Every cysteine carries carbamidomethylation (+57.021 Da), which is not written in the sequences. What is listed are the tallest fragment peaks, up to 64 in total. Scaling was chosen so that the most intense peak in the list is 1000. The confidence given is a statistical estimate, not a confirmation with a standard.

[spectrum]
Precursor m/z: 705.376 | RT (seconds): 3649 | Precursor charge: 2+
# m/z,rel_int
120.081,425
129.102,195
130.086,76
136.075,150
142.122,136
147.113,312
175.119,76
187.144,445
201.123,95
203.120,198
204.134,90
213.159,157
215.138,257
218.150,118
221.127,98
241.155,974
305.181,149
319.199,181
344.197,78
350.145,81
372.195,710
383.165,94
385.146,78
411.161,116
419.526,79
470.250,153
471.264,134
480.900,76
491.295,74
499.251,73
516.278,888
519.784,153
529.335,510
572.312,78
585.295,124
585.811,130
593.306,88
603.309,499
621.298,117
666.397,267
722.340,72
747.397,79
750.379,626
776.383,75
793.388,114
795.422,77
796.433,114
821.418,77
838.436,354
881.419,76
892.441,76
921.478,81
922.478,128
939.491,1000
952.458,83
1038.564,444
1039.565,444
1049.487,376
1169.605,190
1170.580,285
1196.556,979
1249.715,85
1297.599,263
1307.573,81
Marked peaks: 147.113 is y1 +K; 218.150 is y2 +A; 319.199 is y3 +T; 529.335 is y5 +PI; 666.397 is y6 +H; 838.436 is y8 +GD; 939.491 is y9 +T; 470.250 is y9^2+; 1038.564 is y10 +V; 519.784 is y10^2+; 1169.605 is y11 +M; 241.155 is b2 +(+27.99)-VI; 372.195 is b3 +M; 471.264 is b4 +V; 572.312 is b5 +T; 881.419 is b8 +GDH; 129.102 is y1-18; 130.086 is y1-17; 201.123 is y2-17; 821.418 is y8-17; 921.478 is y9-18; 213.159 is a2; 344.197 is a3; 187.144 is IT-28 internal; 215.138 is IT internal; 350.145 is DHP internal; 411.161 is TGDH internal; 1039.565 is y10 iso1
Peptide call: (+27.99)-VIMVTGDHPITAK
Certainty: probable, 90%
Modified residues: formylation on the N-terminus; Formula: C62H104N16O19S; Calculated mass: 1408.7384 Da; Share of listed intensity explained: 52%; Cleavages seen: 9 of 12; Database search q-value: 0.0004

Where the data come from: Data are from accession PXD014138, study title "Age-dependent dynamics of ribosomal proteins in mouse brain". The sample was prepared from Mus musculus. The digesting enzyme was trypsin. Tandem mass spectra were obtained on Orbitrap Fusion.